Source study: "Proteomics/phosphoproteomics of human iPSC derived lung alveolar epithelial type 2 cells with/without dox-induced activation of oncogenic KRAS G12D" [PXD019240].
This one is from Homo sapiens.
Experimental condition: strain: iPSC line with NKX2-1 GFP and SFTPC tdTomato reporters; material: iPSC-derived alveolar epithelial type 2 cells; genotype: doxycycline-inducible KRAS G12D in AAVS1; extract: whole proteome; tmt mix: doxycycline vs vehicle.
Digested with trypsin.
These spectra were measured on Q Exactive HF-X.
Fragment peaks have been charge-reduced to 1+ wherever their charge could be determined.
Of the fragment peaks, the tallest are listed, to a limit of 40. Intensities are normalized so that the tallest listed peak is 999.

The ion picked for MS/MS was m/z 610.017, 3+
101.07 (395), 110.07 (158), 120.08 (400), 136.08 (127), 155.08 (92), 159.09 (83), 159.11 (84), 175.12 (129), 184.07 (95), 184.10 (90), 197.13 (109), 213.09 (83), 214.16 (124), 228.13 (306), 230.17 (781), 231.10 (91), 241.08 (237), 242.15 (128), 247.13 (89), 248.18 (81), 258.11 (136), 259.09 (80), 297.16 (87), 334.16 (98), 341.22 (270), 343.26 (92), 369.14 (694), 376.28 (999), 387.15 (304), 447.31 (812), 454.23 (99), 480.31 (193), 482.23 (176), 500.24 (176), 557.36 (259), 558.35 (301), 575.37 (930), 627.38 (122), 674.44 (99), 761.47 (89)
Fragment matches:
376.28	y1
447.31	y2
575.37	y3
674.44	y4
761.47	y5
259.09	b2
387.15	b3
500.24	b4
557.36	y3-H2O
558.35	y3-NH3
241.08	b2-H2O
369.14	b3-H2O
482.23	b4-H2O
231.10	a2
214.16	int. QI-CO
228.13	int. VQ
242.15	int. QI
258.11	int. EQ
341.22	int. QIV
101.07	immonium Q
230.17	whole tag
Sequence: EEQIVQLLNSVQAK(+229.16) - secure
PTMs: a TMT 6/10/11-plex tag on K14; Molecular formula: C77[13C]4H139N20[15N]O26; Monoisotopic mass: 1827.0305 Da; Intensity explained: 76%; Cleavages seen: 8 of 13; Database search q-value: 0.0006; Protein: ATP-dependent DNA/RNA helicase DHX36 (DHX36, Q9H2U1); Organism: Homo sapiens; Measured neutral mass: 1827.029 Da